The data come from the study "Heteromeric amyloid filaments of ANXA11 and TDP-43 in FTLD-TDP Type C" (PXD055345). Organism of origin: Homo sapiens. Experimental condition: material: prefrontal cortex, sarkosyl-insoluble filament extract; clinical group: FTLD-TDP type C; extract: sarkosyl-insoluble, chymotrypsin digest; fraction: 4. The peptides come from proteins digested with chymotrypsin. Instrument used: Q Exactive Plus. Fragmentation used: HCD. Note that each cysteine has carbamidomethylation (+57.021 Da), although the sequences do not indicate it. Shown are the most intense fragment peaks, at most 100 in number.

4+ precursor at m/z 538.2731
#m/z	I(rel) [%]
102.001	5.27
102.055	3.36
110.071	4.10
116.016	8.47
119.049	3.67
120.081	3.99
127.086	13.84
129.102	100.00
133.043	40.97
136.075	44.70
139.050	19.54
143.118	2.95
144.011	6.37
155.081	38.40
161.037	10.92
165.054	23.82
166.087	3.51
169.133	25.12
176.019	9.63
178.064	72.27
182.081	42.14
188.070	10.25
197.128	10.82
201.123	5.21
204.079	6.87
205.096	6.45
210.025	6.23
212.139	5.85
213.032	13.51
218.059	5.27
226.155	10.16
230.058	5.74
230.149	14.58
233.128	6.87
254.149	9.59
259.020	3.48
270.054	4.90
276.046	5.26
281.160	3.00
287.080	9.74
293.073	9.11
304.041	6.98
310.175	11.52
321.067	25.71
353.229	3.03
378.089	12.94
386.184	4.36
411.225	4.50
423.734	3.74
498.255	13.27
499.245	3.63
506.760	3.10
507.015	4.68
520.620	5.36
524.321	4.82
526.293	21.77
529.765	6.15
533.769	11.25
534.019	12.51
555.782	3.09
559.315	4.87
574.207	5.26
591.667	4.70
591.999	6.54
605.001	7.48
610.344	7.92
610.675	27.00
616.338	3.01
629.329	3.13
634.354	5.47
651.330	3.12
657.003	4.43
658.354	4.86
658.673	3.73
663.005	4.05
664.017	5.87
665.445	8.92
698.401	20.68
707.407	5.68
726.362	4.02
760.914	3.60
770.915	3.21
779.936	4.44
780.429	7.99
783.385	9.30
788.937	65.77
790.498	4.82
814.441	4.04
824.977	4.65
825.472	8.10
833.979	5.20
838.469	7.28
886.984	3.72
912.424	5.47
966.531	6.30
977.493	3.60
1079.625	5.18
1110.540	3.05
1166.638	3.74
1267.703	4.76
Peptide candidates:
- CCGPVPVRAIKEGDLSTKY (prob. 0.99)
Matched intensity: 40%
Bonds covered: 13 of 18
Residues the ladder does not order: P6-I10, D14-L15
What each peak is:
  102.055 imm E
  133.043 a1
  136.075 imm Y
  182.081 y1
  254.149 int. GPV
  293.073 a2
  310.175 y2
  321.067 b2
  353.229 int. PVR
  378.089 b3
  411.225 y3
  498.255 y4
  526.293 y14+++
  533.769 parent-H2O++++
  534.019 parent-NH3++++
  555.782 b10++
  559.315 y15+++
  574.207 b5
  591.667 y16+++
  591.999 y16+++ isotope
  610.675 y17+++
  657.003 b18+++
  664.017 y18+++
  665.445 int. PVRAIK
  726.362 y6
  779.936 y14-H2O++
  780.429 y14-NH3++
  783.385 y7
  788.937 y14++
  838.469 y15++
  912.424 y8